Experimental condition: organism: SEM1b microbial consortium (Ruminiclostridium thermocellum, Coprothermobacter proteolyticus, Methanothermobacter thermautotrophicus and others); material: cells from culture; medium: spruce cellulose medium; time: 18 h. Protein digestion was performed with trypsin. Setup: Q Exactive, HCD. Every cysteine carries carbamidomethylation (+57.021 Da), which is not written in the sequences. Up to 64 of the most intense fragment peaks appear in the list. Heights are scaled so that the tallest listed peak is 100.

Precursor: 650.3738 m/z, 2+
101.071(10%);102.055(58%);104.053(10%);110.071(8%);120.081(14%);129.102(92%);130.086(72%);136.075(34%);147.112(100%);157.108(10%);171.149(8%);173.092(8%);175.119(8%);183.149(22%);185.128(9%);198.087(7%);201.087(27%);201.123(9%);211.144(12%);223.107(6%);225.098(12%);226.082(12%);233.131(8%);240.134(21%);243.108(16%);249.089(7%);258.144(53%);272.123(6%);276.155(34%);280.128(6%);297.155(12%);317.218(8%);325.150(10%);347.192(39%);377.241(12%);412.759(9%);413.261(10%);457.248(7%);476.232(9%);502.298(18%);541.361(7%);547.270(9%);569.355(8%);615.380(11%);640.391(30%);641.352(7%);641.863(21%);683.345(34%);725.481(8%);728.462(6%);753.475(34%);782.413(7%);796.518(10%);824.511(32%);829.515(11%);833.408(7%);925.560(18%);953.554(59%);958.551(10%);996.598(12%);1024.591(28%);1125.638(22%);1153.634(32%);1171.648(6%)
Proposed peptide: RLWIALAEAEK
Confidence: high
Chemical formula: C60H98N16O16 | Calculated mass: 1298.7347 Da | Error: -1.2 ppm | Matched intensity: 69% | Cleavages seen: 7 of 10 | Source protein: Adenylosuccinate lyase (Cthe_0741, A3DDE7)
What each peak is: y1 +K at 147.112; y2 +E at 276.155; y3 +A at 347.192; y4 +E at 476.232; y5 +A at 547.270; b4 at 569.355; b5 +A at 640.391; b6 +L at 753.475; b6(2+) at 377.241; b7 +A at 824.511; b7(2+) at 412.759; b8 +E at 953.554; b9 +A at 1024.591; b10 +E at 1153.634; y1-H2O at 129.102; y1-NH3 at 130.086; y2-H2O at 258.144; a4 at 541.361; a6 at 725.481; a7 at 796.518; a8 at 925.560; a9 at 996.598; a10 at 1125.638; precursor-NH3(2+) at 641.863; internal-AE-CO at 173.092; internal-IA at 185.128; internal-AE at 201.087; internal-AEA at 272.123; immonium E at 102.055; b7(2+)+i at 413.261